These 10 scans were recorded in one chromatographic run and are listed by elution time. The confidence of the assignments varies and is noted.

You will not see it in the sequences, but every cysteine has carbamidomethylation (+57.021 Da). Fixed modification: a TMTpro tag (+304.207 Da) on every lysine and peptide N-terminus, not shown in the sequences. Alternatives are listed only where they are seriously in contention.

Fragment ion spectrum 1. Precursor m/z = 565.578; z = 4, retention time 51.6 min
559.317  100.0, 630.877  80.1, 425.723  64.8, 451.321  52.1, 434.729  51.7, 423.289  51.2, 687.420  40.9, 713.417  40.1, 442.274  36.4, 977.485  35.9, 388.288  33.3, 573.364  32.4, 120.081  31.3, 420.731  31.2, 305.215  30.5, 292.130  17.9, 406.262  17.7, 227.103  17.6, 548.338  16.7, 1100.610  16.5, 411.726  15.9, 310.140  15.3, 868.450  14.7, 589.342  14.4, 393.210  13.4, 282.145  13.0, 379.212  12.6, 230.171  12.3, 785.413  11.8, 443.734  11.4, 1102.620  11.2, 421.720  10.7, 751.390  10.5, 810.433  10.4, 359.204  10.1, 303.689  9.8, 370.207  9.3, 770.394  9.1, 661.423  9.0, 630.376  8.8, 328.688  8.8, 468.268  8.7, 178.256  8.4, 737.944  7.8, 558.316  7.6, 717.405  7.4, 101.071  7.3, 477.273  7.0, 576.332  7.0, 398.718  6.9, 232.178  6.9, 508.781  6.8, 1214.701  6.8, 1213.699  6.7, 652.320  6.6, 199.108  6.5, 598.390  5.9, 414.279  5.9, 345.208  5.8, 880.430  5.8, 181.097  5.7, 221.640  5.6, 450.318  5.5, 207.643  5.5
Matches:
1. TH(+15.99)PETLDKFDK | 0.90
Source protein: Myoglobin (Mb, P04247)
Precursor neutral mass: 2258.283 Da
Interpreted peaks:
F immonium	120.081
PE-CO internal	199.108
PE internal	227.103
tag ion	305.215
b(3)^2	328.688
b(4)^2	393.210
b(1)	406.262
b(5)-H2O^2	434.729
b(5)^2	443.734
y(1)	451.321
y(2)-H2O	548.338
b(2)	559.317
y(4)^2	573.364
y(5)^2	630.877
LDK internal	661.423
y(6)^2	687.420
y(3)	713.417
y(7)^2	737.944
b(4)	785.413
DKFD internal	810.433
b(5)-H2O	868.450

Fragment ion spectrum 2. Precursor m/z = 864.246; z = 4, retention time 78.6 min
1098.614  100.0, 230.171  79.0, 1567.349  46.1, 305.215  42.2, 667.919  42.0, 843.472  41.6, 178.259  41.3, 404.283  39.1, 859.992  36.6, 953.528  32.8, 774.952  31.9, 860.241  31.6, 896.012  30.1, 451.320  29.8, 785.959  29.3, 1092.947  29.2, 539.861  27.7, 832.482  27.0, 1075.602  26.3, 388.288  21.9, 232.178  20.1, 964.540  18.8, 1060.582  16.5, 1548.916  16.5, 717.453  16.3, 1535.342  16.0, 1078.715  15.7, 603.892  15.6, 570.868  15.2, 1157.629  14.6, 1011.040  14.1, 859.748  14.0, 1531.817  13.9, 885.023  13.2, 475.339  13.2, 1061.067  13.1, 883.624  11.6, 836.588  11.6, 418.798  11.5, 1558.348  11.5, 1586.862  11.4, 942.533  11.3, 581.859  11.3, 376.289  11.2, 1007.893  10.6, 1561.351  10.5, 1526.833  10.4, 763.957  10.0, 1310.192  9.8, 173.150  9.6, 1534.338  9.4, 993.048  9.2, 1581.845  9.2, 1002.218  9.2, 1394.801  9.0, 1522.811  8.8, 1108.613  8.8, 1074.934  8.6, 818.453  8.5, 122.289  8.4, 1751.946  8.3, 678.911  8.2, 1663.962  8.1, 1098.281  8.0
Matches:
1. VKLEQQVDDLEGSLEQEKK with a sodium ion in place of a proton (+21.982 Da) (unlocalised) | 0.90
Precursor neutral mass: 3452.955 Da
Interpreted peaks:
tag ion	305.215
a(1)	376.289
b(1)	404.283
b(2)^2	418.798
y(1)	451.320
b(3)^2	475.339
b(4)^2	539.861
y(4)^2	570.868
b(5)^2	603.892
b(6)^2	667.919
b(7)^2	717.453
y(8)^2	763.957
b(9)^2	832.482
b(2)	836.588
precursor-H2O^4	859.748
precursor-NH3^4	859.992
precursor-NH3^4 M+1	860.241
y(2)	883.624
y(10)^2	896.012
y(11)^2	953.528
b(11)^2	964.540
b(12)^2	993.048
y(12)^2	1011.040
y(13)^2	1060.582
b(4)	1078.715
b(15)^2	1157.629
b(8)	1548.916
b(9)	1663.962

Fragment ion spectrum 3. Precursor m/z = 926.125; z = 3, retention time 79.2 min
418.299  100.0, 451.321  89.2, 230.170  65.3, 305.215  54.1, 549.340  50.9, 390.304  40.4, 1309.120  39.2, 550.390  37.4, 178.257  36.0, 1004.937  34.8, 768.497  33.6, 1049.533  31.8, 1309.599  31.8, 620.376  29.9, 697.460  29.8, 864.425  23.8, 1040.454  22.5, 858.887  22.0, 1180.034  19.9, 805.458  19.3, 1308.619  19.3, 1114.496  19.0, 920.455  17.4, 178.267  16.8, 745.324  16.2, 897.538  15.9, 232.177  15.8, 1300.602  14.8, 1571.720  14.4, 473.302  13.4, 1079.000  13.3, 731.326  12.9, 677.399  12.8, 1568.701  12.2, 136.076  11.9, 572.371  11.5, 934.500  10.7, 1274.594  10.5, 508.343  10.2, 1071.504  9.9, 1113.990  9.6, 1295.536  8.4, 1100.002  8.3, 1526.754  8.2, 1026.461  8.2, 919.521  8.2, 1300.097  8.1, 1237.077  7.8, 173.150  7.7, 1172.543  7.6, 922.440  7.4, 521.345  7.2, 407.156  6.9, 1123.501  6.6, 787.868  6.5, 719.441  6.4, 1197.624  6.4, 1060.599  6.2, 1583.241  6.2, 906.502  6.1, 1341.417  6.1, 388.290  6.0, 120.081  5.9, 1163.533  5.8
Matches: unidentified
Precursor neutral mass: 2775.353 Da

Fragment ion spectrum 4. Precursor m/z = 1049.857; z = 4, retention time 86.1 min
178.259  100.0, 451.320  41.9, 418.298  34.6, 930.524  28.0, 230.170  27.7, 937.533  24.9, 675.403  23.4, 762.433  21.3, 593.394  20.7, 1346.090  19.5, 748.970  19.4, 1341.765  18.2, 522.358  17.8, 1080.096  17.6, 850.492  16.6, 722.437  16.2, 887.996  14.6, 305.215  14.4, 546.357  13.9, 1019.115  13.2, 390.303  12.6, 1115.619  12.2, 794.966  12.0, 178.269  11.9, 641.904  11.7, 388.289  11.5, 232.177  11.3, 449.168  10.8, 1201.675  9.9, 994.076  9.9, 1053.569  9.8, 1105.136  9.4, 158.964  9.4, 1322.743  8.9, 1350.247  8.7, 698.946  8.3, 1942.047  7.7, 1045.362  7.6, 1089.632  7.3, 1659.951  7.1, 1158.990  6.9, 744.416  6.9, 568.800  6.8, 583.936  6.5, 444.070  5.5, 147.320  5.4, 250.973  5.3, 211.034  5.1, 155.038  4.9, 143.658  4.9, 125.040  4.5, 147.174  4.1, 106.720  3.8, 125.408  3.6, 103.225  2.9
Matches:
1. LQESPAPEKGEVLGDALQLDTLKQEAAK as its M+1 isotope | 0.99
Source protein: Nuclear mitotic apparatus protein 1 (Numa1, E9Q7G0)
Precursor neutral mass: 4195.399 Da (M+1 peak)
Interpreted peaks:
tag ion	305.215
a(1)	390.303
b(1)	418.298
y(1)	451.320
y(2)	522.358
b(2)	546.357
y(3)	593.394
y(6)^2	641.904
b(3)	675.403
y(4)	722.437
b(4)-H2O	744.416
y(8)^2	748.970
b(4)	762.433
b(9)^2	794.966
y(5)	850.492
b(11)^2	887.996
b(6)	930.524
b(12)^2	937.533
b(13)^2	994.076
y(13)^2	1019.115
b(15)^2	1080.096
y(15)^2	1105.136
b(16)^2	1115.619
b(25)^3	1201.675
b(20)^2	1350.247
y(23)-H2O^2	1659.951

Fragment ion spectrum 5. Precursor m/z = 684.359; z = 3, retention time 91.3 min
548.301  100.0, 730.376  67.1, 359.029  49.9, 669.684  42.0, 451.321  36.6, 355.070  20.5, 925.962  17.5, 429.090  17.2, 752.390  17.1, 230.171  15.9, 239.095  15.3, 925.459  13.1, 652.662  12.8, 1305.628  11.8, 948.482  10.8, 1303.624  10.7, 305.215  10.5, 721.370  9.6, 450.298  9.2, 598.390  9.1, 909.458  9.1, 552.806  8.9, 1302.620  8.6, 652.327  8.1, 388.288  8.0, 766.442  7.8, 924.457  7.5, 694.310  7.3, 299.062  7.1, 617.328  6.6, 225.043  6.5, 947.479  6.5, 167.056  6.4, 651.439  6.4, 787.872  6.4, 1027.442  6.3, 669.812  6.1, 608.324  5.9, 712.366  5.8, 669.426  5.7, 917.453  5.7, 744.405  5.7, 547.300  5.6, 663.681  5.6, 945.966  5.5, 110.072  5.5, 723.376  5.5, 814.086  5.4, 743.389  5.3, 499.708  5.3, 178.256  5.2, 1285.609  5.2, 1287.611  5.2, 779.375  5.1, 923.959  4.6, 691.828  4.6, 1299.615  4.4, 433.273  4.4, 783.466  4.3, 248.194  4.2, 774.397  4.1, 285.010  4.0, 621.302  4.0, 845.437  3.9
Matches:
1. GADPEETILNAFK plus a calcium ion in place of two protons (+37.947 Da), site not determined | 0.90
Source protein: Myosin regulatory light chain 2, ventricular/cardiac muscle isoform (Myl2, P51667)
Precursor neutral mass: 2050.055 Da
Interpreted peaks:
tag ion	305.215
b(2)	433.273
y(1)	451.321
b(3)	548.301
y(2)	598.390
y(3)	669.426
y(10)-H2O^2	743.389
y(10)^2	752.390
y(4)-NH3	766.442
b(5)	774.397
y(4)	783.466

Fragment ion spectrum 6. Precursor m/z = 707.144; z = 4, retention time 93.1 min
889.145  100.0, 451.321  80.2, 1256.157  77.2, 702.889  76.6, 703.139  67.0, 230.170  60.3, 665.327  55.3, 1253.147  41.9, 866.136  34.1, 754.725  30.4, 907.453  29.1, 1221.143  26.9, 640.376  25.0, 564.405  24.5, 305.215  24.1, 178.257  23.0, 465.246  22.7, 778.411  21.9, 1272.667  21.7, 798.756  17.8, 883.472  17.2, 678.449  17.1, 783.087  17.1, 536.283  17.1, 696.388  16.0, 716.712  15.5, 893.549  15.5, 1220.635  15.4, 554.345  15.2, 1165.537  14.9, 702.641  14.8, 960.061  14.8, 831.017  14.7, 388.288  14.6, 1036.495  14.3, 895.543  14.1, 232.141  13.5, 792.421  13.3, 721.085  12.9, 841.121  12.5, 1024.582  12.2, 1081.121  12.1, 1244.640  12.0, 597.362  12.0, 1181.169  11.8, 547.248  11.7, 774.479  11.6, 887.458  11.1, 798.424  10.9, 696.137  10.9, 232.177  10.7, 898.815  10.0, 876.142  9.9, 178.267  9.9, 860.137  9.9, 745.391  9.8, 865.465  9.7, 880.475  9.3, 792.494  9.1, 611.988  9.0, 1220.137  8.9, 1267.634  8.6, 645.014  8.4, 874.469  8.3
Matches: no confident match
Precursor neutral mass: 2824.547 Da

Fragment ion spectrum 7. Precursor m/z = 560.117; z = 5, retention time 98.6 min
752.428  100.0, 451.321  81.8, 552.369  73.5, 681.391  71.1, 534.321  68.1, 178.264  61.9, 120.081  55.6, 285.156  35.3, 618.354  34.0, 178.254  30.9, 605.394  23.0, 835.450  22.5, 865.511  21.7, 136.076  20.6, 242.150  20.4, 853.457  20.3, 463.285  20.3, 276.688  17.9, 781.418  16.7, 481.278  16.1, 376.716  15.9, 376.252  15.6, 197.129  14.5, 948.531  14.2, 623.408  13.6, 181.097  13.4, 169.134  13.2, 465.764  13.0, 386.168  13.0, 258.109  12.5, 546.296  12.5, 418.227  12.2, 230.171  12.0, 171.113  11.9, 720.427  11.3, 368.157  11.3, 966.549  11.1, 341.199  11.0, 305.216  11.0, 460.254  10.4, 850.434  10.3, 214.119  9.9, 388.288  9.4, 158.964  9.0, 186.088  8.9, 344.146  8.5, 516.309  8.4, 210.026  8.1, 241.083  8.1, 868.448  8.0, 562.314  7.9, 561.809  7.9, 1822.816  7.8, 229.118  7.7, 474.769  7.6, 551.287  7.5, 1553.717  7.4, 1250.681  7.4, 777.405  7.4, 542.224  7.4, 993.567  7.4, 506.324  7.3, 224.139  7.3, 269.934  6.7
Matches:
1. ASAFALQEQPVVNAVIDDATK as its M+1 isotope | 0.95
Source protein: Dihydrolipoyllysine-residue succinyltransferase component of 2-oxoglutarate dehydrogenase complex, mitochondrial (Dlst, Q9D2G2)
Precursor neutral mass: 2795.549 Da (M+1 peak)
Interpreted peaks:
F immonium	120.081
PV-CO internal	169.134
AV internal	171.113
NA internal	186.088
PV internal	197.129
VN internal	214.119
ID internal	229.118
LQ internal	242.150
QE internal	258.109
y(2)^2	276.688
VNA internal	285.156
tag ion	305.216
IDD internal	344.146
QEQ-H2O internal	368.157
b(1)	376.252
QEQ internal	386.168
y(5)-H2O^2	418.227
y(1)	451.321
FALQ internal	460.254
b(2)	463.285
y(6)-H2O^2	474.769
PVVNA internal	481.278
a(3)	506.324
b(3)-H2O	516.309
b(3)	534.321
y(2)	552.369
y(3)-H2O	605.394
y(3)	623.408
b(4)	681.391
y(4)-H2O	720.427
b(5)	752.428
y(5)-H2O	835.450
y(5)	853.457
b(6)	865.511
y(6)-H2O	948.531
y(6)	966.549
b(7)	993.567
b(9)	1250.681

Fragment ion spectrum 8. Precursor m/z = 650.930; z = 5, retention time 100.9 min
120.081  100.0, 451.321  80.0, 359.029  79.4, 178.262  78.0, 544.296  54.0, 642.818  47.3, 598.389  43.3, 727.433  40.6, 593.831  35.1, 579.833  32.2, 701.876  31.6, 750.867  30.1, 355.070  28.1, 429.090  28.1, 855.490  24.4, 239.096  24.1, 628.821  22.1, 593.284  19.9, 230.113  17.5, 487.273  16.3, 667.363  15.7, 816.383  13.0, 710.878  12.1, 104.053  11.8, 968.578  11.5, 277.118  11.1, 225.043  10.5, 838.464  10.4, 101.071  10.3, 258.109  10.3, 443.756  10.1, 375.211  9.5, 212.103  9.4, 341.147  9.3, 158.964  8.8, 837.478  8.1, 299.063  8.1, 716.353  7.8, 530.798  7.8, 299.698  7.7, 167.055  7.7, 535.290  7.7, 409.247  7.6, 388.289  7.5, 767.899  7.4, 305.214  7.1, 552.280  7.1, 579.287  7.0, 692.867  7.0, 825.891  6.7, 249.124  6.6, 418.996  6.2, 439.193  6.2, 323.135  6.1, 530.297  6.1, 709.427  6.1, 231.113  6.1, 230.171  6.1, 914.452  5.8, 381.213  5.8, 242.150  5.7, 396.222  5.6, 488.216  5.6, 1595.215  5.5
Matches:
1. RIEGGS(+79.97)SNVFSMFEQTQIQEFK | 0.85
2. RIEGGSS(+79.97)NVFSMFEQTQIQEFK | 0.10
The site of the modification is ambiguous.
Precursor neutral mass: 3249.614 Da
Interpreted peaks (top candidate):
Q immonium	101.071
M immonium	104.053
F immonium	120.081
QT-H2O internal	212.103
QT internal	230.113
QI internal	242.150
FE-CO internal	249.124
EQ internal	258.109
FE internal	277.118
y(2)^2	299.698
tag ion	305.214
b(5)^2	409.247
b(6)-H3PO4^2	443.756
y(1)	451.321
b(7)-H3PO4^2	487.273
b(8)-H3PO4^2	544.296
b(8)^2	593.284
b(9)-H3PO4^2	593.831
y(2)	598.389
b(9)^2	642.818
b(10)-H3PO4^2	667.363
y(3)-H2O	709.427
b(11)-H3PO4^2	710.878
b(10)^2	716.353
y(3)	727.433
b(11)-H2O^2	750.867
b(12)-H2O^2	816.383
y(4)-H2O	837.478
y(4)-NH3	838.464
y(4)	855.490
b(14)-H3PO4^2	914.452
y(5)	968.578

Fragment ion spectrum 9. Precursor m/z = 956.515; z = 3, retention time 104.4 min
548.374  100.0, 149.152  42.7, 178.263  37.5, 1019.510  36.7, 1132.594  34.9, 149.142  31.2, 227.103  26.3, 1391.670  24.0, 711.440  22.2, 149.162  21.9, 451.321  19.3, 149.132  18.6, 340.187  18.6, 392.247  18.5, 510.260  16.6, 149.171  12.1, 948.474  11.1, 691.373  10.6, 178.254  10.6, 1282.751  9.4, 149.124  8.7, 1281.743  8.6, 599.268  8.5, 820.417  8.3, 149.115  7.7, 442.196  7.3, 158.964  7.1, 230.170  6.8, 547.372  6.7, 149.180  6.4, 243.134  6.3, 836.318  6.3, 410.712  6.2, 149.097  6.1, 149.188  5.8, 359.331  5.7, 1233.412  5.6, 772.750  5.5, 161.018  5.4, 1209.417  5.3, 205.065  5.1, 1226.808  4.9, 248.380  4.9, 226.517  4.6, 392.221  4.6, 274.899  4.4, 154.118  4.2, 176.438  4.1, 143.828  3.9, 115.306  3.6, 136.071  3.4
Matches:
1. SPW(+15.99)EQAIGSDPELLEALYPK | 0.55
2. SP(+15.99)WEQAIGSDPELLEALYPK | 0.20
3. something else | 0.25
The site of the modification is ambiguous.
Precursor neutral mass: 2866.523 Da
Interpreted peaks (top candidate):
PE internal	227.103
EL internal	243.134
PEL internal	340.187
b(1)	392.247
y(1)	451.321
y(2)	548.374
b(3)	691.373
y(3)	711.440
b(4)	820.417
b(5)	948.474
b(6)	1019.510
b(7)	1132.594
b(10)	1391.670

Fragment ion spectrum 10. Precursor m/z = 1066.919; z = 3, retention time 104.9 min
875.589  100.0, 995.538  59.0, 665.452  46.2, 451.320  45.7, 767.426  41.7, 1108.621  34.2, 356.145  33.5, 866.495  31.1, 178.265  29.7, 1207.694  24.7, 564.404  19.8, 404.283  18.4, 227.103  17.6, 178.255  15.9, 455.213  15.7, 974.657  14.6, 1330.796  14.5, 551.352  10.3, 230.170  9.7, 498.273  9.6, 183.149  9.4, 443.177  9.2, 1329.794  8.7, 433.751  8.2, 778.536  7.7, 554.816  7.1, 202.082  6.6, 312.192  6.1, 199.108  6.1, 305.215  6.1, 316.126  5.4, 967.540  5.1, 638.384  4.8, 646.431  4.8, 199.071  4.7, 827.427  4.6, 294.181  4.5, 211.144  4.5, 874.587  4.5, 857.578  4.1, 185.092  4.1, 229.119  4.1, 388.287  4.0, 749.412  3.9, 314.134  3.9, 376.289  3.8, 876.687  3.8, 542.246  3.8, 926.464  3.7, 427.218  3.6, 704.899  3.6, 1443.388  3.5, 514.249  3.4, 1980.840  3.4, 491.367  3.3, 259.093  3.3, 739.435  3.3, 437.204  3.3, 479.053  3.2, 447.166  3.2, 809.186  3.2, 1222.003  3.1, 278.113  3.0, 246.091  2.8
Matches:
1. VFSEVELVSNNMQSPEEVPITLK as its M+1 isotope | 0.98
Source protein: Dipeptidase 1 (Dpep1, P31428)
Precursor neutral mass: 3197.735 Da (M+1 peak)
Interpreted peaks:
PI-CO internal	183.149
SP internal	185.092
PE-CO internal	199.108
SN internal	202.082
PI internal	211.144
PE internal	227.103
EV internal	229.119
NM internal	246.091
EE internal	259.093
PIT-H2O internal	294.181
tag ion	305.215
PIT internal	312.192
SPE internal	314.134
SNN internal	316.126
PEE internal	356.145
a(1)	376.289
b(1)	404.283
SPEE internal	443.177
SNNM internal	447.166
y(1)	451.320
PEEV internal	455.213
b(2)	551.352
y(2)	564.404
b(3)	638.384
y(3)	665.452
a(4)	739.435
b(4)-H2O	749.412
b(4)	767.426
y(4)	778.536
y(5)-H2O	857.578
b(5)	866.495
y(5)	875.589
a(6)	967.540
y(6)	974.657
b(6)	995.538
b(7)	1108.621
b(8)	1207.694
y(9)	1329.794
y(9) M+1	1330.796

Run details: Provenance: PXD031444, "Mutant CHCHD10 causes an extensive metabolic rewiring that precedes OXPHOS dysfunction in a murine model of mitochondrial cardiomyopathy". The sample was obtained from Mus musculus. Conditions of this sample: material: heart. Digestion was done with trypsin. MS/MS on Orbitrap Fusion Lumos, fragmentation by HCD.